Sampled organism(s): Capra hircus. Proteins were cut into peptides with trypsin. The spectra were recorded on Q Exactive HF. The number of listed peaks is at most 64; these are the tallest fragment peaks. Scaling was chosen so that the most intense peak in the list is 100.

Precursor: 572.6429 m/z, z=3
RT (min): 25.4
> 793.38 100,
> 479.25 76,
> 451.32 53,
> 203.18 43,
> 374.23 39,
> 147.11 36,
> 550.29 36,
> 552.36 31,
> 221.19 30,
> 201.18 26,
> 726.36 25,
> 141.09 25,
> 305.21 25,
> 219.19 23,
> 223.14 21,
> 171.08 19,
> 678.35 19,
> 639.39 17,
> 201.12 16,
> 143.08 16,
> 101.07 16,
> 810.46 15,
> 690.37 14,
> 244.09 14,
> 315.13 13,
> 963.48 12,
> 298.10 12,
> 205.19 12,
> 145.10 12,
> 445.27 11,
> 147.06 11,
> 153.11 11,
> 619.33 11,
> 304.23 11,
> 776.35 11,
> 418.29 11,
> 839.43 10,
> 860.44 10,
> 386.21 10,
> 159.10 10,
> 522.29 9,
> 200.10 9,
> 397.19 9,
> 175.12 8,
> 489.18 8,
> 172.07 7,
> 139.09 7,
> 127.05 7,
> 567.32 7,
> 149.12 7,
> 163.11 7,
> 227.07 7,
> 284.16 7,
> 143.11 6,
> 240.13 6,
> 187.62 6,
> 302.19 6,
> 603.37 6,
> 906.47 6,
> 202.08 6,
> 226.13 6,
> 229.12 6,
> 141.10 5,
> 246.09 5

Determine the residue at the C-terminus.
The residue is lysine (K).

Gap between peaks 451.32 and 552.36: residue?
It works out to 101.04, which fits threonine (T) (residue mass 101.05).

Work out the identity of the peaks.
immonium Q 101.07
internal-AQD 315.13
y1 451.32
b1 479.25
a2 522.29
b2 550.29
y2 552.36
y9²⁺ 619.33
y3 639.39
b3 678.35
b4-NH3 776.35
b4 793.38
y5 810.46
b5 906.47
b6 963.48

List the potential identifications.
1) (+304.21)-C(+71.04)AQDLGNSTK(+304.21) 0.90

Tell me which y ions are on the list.
y1, y2, y3, y5 and y9.

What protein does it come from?
Talin 1 (TLN1, A0A452DTD0), residues 1104 to 1113 (shared; other genes: 1).

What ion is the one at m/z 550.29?
The signal at m/z 550.29 is annotated b2: the first 2 residues (CA), charge 1+.

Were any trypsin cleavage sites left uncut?
Missed cleavages: none.